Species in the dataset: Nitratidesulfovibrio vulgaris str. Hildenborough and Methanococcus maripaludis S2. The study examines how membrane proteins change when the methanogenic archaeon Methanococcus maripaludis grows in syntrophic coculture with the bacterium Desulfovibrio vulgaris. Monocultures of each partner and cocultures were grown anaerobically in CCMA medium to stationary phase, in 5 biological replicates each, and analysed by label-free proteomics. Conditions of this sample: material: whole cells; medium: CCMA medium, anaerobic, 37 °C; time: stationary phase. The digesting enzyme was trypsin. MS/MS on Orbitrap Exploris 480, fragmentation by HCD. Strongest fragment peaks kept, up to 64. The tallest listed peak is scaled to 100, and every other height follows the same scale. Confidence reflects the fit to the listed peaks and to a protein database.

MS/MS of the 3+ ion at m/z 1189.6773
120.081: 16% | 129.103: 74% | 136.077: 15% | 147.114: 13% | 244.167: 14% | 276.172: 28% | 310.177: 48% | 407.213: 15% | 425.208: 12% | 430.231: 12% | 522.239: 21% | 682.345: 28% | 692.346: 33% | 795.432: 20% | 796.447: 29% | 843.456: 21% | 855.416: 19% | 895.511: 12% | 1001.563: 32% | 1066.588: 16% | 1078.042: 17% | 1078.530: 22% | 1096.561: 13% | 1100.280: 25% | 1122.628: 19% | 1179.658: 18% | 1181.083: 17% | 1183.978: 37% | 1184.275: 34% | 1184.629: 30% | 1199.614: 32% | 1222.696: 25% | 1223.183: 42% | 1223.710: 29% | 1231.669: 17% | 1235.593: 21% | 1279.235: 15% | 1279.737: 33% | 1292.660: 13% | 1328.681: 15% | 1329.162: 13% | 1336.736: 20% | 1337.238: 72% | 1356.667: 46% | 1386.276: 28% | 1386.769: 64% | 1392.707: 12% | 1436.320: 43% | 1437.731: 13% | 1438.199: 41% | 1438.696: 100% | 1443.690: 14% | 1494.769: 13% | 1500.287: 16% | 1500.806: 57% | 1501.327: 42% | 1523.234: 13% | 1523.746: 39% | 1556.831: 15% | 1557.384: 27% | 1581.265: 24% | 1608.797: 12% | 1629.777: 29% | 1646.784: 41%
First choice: VGIGQLEVVDLSILEPVKAGLYEEITRVKGEGR
Chance of being right: 0.60
Runners-up: another sequence or form (0.40)
Peak assignments: 1001.563 (y18++) | 1122.628 (y20++) | 1222.696 (y22++) | 1279.235 (y23++) | 1336.736 (y24++) | 1386.276 (y25++) | 796.447 (b8) | 895.511 (b9) | 795.432 (y14-NH3++) | 129.103 (a2) | 1183.978 (parent-NH3+++) | 136.077 (Imm-Y) | 1279.737 (y23++ isotope) | 1386.769 (y25++ isotope)
Further peaks fit a co-eluting peptide: FKMDGIYGSVQADSEEWERSGWLVIGSLDYK/3 at m/z 1189.24, with 147.114 (y1) | 276.172 (b2) | 310.177 (y2) | 407.213 (b3) | 425.208 (y3) | 522.239 (b4) | 682.345 (y6) | 692.346 (b6) | 855.416 (b7)